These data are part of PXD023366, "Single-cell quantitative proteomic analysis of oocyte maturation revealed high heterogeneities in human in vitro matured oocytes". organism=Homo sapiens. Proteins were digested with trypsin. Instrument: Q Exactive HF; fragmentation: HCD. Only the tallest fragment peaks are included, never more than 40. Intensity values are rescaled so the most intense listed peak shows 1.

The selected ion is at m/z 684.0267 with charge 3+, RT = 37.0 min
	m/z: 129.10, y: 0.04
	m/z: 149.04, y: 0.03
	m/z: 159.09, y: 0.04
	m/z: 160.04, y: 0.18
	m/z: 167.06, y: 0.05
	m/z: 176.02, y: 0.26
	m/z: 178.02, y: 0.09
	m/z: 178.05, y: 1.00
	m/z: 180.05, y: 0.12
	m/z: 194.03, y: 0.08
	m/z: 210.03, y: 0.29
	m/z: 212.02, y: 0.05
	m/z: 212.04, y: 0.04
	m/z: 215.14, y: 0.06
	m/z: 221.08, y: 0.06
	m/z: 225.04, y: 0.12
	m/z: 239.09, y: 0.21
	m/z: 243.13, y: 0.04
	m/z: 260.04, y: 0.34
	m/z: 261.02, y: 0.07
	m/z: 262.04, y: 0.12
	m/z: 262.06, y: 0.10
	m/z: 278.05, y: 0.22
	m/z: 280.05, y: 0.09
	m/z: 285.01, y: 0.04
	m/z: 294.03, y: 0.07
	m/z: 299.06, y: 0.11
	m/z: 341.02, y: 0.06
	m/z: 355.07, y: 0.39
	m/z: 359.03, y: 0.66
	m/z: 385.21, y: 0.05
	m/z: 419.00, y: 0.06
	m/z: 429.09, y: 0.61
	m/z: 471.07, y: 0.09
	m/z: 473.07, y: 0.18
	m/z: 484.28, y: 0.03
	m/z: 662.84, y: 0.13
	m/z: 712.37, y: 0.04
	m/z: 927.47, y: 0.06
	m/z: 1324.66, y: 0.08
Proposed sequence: IEPSTVVPAQTPWDKPRE
Probability correct: 60%
Neutral mass: 2049.058 Da
Marked peaks:
662.84 → y11^2+
1324.66 → y11
215.14 → a2
927.47 → y7
159.09 → W immonium
243.13 → b2
712.37 → y12^2+